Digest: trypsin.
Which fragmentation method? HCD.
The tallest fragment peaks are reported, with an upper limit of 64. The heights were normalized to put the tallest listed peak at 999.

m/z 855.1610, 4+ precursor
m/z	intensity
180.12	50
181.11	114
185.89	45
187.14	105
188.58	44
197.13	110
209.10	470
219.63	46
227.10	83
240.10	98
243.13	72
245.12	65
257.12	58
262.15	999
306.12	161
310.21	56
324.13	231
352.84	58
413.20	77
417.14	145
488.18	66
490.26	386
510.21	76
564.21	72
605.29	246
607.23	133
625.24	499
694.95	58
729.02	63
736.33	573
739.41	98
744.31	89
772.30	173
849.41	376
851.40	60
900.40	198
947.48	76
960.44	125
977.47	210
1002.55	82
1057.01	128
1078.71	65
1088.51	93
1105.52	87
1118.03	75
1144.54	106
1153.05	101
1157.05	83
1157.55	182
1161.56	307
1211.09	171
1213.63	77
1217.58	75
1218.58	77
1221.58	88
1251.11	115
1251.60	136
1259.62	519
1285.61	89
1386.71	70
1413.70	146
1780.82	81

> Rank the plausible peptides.
- HADWDFKPVSEIGRPFTEAEQQIMDIDSR	0.99

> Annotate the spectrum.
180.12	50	unassigned
181.11	114	a2
185.89	45	unassigned
187.14	105	unassigned
188.58	44	unassigned
197.13	110	int(PV)
209.10	470	b2
219.63	46	unassigned
227.10	83	unassigned
240.10	98	unassigned
243.13	72	int(EI)
245.12	65	y2-17
257.12	58	int(QQ)
262.15	999	y2
306.12	161	b3-18
310.21	56	unassigned
324.13	231	b3
352.84	58	unassigned
413.20	77	int(PVSE)
417.14	145	int(DWD)
488.18	66	int(ADWD)
490.26	386	y4
510.21	76	b4
564.21	72	unassigned
605.29	246	y5
607.23	133	b5-18
625.24	499	b5
694.95	58	unassigned
729.02	63	unassigned
736.33	573	y6
739.41	98	unassigned
744.31	89	a6
772.30	173	b6
849.41	376	y7
851.40	60	unassigned
900.40	198	b7
947.48	76	unassigned
960.44	125	y8-17
977.47	210	y8
1002.55	82	unassigned
1057.01	128	b18(2+)
1078.71	65	unassigned
1088.51	93	y9-17
1105.52	87	unassigned
1118.03	75	y19(2+)
1144.54	106	unassigned
1153.05	101	y20-17(2+)
1157.05	83	b20(2+)
1157.55	182	b20(2+) isotope
1161.56	307	y20(2+)
1211.09	171	y21(2+)
1213.63	77	unassigned
1217.58	75	unassigned
1218.58	77	unassigned
1221.58	88	unassigned
1251.11	115	unassigned
1251.60	136	unassigned
1259.62	519	y22(2+)
1285.61	89	unassigned
1386.71	70	unassigned
1413.70	146	unassigned
1780.82	81	unassigned

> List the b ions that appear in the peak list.
b2, b3, b4, b5, b6, b7, b18 and b20.